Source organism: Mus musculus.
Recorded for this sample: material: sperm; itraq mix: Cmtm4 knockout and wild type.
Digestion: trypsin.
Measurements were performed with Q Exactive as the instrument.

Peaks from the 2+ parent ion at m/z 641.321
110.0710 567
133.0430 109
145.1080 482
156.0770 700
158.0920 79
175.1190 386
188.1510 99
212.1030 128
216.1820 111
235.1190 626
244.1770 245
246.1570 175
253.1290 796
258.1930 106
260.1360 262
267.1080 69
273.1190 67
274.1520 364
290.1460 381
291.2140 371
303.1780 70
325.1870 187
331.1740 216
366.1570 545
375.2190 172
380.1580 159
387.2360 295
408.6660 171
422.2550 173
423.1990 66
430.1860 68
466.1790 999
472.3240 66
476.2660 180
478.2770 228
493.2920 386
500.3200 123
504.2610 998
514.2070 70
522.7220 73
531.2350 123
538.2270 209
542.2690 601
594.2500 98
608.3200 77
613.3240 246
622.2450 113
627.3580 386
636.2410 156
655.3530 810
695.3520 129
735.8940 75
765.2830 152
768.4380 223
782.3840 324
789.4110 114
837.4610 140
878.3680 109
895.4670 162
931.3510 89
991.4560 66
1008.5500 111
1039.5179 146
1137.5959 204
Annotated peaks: y1 at 156.0770 | y2 at 253.1290 | y4 at 514.2070 | b1 at 260.1360 | b2 at 331.1740 | b4 at 542.2690 | b5 at 655.3530 | b6 at 768.4380 | y2-18 at 235.1190 | a2 at 303.1780 | a5 at 627.3580 | internal PNL at 325.1870 | imm(H) at 110.0710 | imm(C(cam)) at 133.0430 | whole tag at 145.1080
Interpretation: [iTRAQ4plex]-DAPNLIC[Carbamidomethyl]TPH
ID confidence: 0.99
Elemental formula: C52[13C]3H88N15[15N]O17S
Backbone bonds with an ion: 7 of 9
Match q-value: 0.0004
Precursor neutral mass: 1280.627 Da
Cleavage: one end was not made by the enzyme